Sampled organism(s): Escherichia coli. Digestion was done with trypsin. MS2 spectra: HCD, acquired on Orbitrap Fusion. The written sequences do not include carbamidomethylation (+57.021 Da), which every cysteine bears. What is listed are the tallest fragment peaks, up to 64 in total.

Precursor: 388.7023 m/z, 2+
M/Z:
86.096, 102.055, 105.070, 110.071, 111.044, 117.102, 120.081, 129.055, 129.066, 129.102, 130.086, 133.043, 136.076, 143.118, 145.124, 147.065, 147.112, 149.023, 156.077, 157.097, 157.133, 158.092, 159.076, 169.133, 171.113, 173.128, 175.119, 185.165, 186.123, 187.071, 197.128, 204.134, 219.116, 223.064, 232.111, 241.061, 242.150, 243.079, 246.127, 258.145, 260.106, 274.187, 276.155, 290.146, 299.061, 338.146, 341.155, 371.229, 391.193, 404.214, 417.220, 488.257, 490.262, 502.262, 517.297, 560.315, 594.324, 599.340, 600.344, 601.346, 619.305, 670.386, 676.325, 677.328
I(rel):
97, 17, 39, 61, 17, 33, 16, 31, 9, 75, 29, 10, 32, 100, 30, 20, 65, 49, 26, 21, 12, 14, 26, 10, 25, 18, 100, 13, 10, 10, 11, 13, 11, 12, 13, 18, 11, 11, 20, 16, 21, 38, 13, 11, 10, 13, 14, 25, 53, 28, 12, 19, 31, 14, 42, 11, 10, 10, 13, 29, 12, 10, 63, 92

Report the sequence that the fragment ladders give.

With m/z 388.7023 and charge 2+, the precursor has a neutral mass of 775.390 Da.

Reading the y ions from the C-terminus, with water plus a proton (19.018) as the start:
y1 147.112: +128.094 = K
y2 276.155: +129.043 = E
y(n) 404.214: +128.059 = possibly Q, or A + G
y(n) 517.297: +113.083 = L/I
y(n) 677.328: +160.031 = C(+57.02)
What is left from the last y ion to MH+: 99.07 = V

Putting the steps together: VCL[128.059]EK. This is not a full sequence. I and L are not distinguished.

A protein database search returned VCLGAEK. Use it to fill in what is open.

128.059 = GA (calculated 128.059)
Its calculated mass is 775.390 Da, and the precursor gives 775.390.

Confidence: 0.99
Explained peaks: 147.112 (y1), 276.155 (y2), 404.214 (y4), 517.297 (y5), 677.328 (y6), 260.106 (b2), 129.102 (y1-H2O), 130.086 (y1-NH3), 258.145 (y2-H2O), 232.111 (a2), 242.150 (internal-LGA), 86.096 (Imm-L/I), 102.055 (Imm-E), 133.043 (Imm-C(cam))